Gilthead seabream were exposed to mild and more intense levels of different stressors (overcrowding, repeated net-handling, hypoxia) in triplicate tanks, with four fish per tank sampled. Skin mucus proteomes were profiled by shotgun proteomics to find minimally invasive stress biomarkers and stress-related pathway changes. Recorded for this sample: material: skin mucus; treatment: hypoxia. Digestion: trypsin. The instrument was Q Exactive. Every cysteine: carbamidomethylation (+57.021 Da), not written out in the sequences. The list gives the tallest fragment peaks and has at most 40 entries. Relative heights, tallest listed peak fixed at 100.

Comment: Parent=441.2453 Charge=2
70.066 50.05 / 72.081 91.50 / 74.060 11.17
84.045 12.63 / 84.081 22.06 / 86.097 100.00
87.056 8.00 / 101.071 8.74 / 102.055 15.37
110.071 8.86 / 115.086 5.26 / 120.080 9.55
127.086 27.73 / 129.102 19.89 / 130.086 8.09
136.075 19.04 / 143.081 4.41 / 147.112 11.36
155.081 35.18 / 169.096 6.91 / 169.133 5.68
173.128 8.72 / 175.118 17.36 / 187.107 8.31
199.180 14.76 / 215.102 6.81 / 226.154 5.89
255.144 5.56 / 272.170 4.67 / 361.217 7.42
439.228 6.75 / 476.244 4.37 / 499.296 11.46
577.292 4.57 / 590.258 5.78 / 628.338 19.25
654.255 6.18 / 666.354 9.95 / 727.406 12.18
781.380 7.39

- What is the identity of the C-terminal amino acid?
  Arginine, symbol R.

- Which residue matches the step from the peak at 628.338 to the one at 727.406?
  Delta = 99.068; match: valine (V) (residue mass 99.068).

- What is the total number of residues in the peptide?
  Length: 8 residues.

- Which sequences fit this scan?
  GPVEINPR (confidence 0.99)

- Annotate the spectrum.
  imm P at 70.066, imm V at 72.081, imm E-H2O at 84.045, imm L/I at 86.097, imm N at 87.056, imm E at 102.055, a2 at 127.086, b2 at 155.081, y1 at 175.118, a3 at 226.154, y2-NH3 at 255.144, y2 at 272.170, y4 at 499.296, y5 at 628.338, y6 at 727.406

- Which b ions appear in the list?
  b2.

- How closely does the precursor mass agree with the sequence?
  The theoretical value, m/z 441.2456, yields a relative error of -0.7 ppm.

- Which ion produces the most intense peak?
  The peak at m/z 86.097 is assigned to imm L/I, which represents the immonium ion of leucine or isoleucine.

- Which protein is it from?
  Crystallin, zeta (quinone reductase) (CRYZ, A0A671VR93), residues 250 to 257.